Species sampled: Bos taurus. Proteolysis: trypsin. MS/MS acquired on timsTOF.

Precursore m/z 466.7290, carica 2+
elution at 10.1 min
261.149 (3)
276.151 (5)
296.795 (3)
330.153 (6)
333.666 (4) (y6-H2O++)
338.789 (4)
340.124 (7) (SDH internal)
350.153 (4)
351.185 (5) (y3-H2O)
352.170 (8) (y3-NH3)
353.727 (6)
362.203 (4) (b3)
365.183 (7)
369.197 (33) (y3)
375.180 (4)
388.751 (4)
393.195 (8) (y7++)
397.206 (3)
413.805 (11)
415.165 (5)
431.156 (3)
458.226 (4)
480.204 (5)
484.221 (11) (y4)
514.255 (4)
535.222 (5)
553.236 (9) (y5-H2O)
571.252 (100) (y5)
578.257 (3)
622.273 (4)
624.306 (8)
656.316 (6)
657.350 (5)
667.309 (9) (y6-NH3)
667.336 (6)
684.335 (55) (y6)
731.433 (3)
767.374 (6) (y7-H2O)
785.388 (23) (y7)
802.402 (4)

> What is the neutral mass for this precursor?
931.443 Da [(m/z − 1.00728) × 2].

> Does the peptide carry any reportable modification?
Nope.

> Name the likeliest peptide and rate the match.
#1 FTISDHGR | 0.99

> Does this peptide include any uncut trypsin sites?
The peptide contains none.

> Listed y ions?
y3, y4, y5, y6 and y7.